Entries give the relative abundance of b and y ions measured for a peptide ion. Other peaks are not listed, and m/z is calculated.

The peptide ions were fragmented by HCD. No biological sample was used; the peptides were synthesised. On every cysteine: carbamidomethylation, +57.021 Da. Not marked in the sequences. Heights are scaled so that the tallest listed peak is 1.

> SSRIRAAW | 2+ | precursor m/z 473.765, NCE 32
175.07/0.257 "b2+"
205.10/1.000 "y1+"
276.13/0.314 "y2+"
300.68/0.428 "b5++"
331.17/0.229 "b3+"
336.20/0.157 "b6++"
371.72/0.628 "b7++"
386.73/0.100 "y6++"
430.25/0.114 "y7++"
503.27/0.300 "y4+"
616.36/0.771 "y5+"
742.43/0.086 "b7+"

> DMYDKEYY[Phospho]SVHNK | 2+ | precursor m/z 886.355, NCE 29
147.11/0.050 "y1+"
247.07/0.680 "b2+"
261.16/0.930 "y2+"
398.21/1.000 "y3+"
410.14/0.210 "b3+"
497.28/0.190 "y4+"
525.16/0.220 "b4+"
584.32/0.380 "y5+"
624.28/0.570 "y9++"
653.26/0.140 "b5+"
681.79/0.420 "y10++"
756.28/0.270 "b11++"
763.32/0.650 "y11++"
782.30/0.500 "b6+"
813.30/0.490 "b12++"
827.34/0.500 "y6+"
828.84/0.600 "y12++"
945.37/0.190 "b7+"
990.41/0.720 "y7+"
1119.45/0.520 "y8+"
1188.40/0.120 "b8+"
1247.55/0.260 "y9+"
1275.43/0.080 "b9+"
1362.57/0.210 "y10+"
1374.50/0.170 "b10+"
1511.55/0.110 "b11+"

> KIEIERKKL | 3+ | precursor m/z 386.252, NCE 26
132.10/0.080 "y1+"
242.19/0.020 "b2+"
260.20/0.050 "y2+"
272.70/0.040 "y4++"
388.29/0.020 "y3+"
393.76/0.130 "y6++"
449.28/0.360 "b7++"
458.28/0.570 "y7++"
513.33/0.080 "b8++"
514.83/1.000 "y8++"
544.39/0.030 "y4+"
673.44/0.090 "y5+"
769.46/0.070 "b6+"
786.52/0.130 "y6+"
897.55/0.050 "b7+"
915.56/0.110 "y7+"

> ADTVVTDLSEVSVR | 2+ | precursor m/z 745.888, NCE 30
187.07/0.080 "b2+"
288.12/0.510 "b3+"
387.19/0.310 "b4+"
486.26/0.070 "b5+"
904.47/0.020 "y8+"
1005.52/1.000 "y9+"
1104.59/0.950 "y10+"
1203.66/0.090 "y11+"
1304.71/0.010 "y12+"

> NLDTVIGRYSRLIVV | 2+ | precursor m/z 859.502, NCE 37
217.15/0.100 "y2+"
228.13/0.300 "b2+"
343.16/0.100 "b3+"
444.21/0.140 "b4+"
543.28/0.050 "b5+"
637.90/0.060 "y11++"
638.34/0.240 "b11++"
688.42/1.000 "y12++"
694.89/0.090 "b12++"
745.94/0.090 "y13++"
751.43/0.120 "b13++"
800.96/0.160 "b14++"
849.52/0.090 "y7+"

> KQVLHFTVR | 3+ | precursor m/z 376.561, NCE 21
175.12/0.100 "y1+"
257.16/0.020 "b2+"
261.66/0.100 "y4++"
274.19/0.070 "y2+"
303.69/0.370 "b5++"
330.18/0.300 "y5++"
356.23/0.040 "b3+"
375.24/0.550 "y3+"
377.22/0.550 "b6++"
386.73/0.100 "y6++"
427.75/0.020 "b7++"
436.26/0.280 "y7++"
469.31/0.210 "b4+"
500.29/0.510 "y8++"
522.30/1.000 "y4+"
606.37/0.170 "b5+"
659.36/0.130 "y5+"
772.45/0.120 "y6+"

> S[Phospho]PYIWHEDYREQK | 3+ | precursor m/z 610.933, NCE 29
147.11/0.070 "y1+"
275.17/0.050 "y2+"
362.19/0.410 "y5++"
428.12/0.050 "b3+"
484.23/0.070 "y7++"
552.76/0.370 "y8++"
560.32/0.020 "y4+"
645.80/0.460 "y9++"
702.34/1.000 "y10++"
723.38/0.080 "y5+"
783.87/0.410 "y11++"
832.40/0.210 "y12++"
838.41/0.080 "y6+"
967.45/0.160 "y7+"
1104.51/0.070 "y8+"

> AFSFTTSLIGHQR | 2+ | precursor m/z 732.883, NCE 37
175.12/0.590 "y1+"
219.11/0.670 "b2+"
303.18/0.070 "y2+"
306.14/0.420 "b3+"
440.24/0.230 "y3+"
497.26/0.750 "y4+"
610.34/0.630 "y5+"
723.43/0.340 "y6+"
810.46/0.880 "y7+"
911.51/0.700 "y8+"
968.51/0.070 "b9+"
1012.55/1.000 "y9+"
1159.62/0.200 "y10+"
1246.65/0.490 "y11+"

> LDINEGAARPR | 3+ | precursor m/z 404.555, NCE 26
229.12/0.130 "b2+"
272.17/0.020 "y2+"
314.19/0.070 "y6++"
378.71/0.060 "y7++"
435.73/0.370 "y8++"
492.27/0.890 "y9++"
549.79/1.000 "y10++"
627.37/0.020 "y6+"

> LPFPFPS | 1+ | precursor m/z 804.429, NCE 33
203.10/1.000 "y2+"
211.14/0.240 "b2+"
350.17/0.090 "y3+"
358.21/0.190 "b3+"
447.22/0.350 "y4+"
455.27/0.120 "b4+"
594.29/0.140 "y5+"
602.33/0.150 "b5+"
691.34/0.080 "y6+"